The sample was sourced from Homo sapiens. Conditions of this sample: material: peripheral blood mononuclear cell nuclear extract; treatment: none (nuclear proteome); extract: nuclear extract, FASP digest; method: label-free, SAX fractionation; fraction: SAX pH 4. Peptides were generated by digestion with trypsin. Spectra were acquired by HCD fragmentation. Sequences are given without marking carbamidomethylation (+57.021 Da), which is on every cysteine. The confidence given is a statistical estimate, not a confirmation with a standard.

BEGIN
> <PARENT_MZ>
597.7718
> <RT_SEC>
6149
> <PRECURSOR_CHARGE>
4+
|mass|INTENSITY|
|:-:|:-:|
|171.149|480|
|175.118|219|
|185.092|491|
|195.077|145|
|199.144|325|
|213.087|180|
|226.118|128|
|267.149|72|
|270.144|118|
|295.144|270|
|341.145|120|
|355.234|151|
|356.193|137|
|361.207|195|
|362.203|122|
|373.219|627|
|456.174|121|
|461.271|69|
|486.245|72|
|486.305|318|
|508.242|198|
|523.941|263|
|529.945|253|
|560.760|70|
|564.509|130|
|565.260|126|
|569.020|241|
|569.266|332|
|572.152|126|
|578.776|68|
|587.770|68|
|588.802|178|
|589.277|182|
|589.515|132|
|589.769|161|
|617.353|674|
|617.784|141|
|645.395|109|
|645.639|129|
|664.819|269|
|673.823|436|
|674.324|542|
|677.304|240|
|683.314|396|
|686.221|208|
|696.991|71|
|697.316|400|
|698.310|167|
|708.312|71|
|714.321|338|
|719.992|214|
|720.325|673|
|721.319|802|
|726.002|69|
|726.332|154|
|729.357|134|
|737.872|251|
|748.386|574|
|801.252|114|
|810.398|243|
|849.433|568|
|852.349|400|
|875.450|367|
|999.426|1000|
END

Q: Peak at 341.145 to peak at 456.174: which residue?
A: A residue mass of 115.027, that of aspartate (D), matches the observed gap of 115.029.

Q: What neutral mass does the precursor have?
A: Evaluating 4 × (m/z − 1.00728) gives 2387.058 Da.

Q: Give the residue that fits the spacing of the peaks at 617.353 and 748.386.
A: A difference of 131.033 is observed; it matches methionine (M), residue mass 131.040.

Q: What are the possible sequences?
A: DPQDDDDLKLCSHTMMLPTR
ID confidence: firm

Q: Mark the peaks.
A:
175.118: y1
185.092: a2
195.077: b2-H2O
213.087: b2
226.118: PQ internal
341.145: b3
356.193: y3-NH3
373.219: y3
456.174: b4
486.305: y4
529.945: y13^3
617.353: y5
664.819: y11-H2O^2
673.823: y11^2
674.324: y11^2 isotope
683.314: y17^3
686.221: b6
726.002: y18^3
726.332: y18^3 isotope
729.357: y12-NH3^2
737.872: y12^2
748.386: y6
801.252: b7
849.433: y7
999.426: b17-H2O^2

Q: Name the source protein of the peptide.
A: Transcriptional adapter 1 (TADA1, Q96BN2), residues 129 to 148.